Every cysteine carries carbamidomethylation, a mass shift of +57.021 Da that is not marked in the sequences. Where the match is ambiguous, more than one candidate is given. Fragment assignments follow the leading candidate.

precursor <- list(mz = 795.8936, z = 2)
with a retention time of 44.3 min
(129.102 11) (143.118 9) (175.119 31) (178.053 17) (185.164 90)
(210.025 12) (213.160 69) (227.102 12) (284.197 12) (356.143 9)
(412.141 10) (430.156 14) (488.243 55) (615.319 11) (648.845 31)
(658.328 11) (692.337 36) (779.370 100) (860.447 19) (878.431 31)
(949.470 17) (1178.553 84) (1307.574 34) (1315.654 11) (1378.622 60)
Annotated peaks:
  175.12 y_1
  488.24 y_4
  692.34 y_6
  779.37 y_7
  878.43 y_8
  949.47 y_9
  1178.55 y_12
  1307.57 y_13
  1378.62 y_14
  213.16 b_2
  284.20 b_3
  185.16 a_2
Candidates:
1. LVAEGGDAVSGFPTDR - 0.99
Modified residues: none
Calculated monoisotopic mass: 1589.7686 Da
Matched intensity: 78%
Cleavages seen: 9 of 15
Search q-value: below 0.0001
Protein: 6-deoxyerythronolide-B synthase (RAM_03165, A0A9R0NR65)
Residues: 60-75
Organism: Amycolatopsis mediterranei
Precursor neutral mass: 1589.773 Da
Residues the ladder does not order: L1-V2, G5-D7, G11-F12, P13-D15

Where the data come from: Species sampled: Amycolatopsis mediterranei S699. Conditions of this sample: material: cells. Protease: trypsin. Mass spectrometer used: Q Exactive.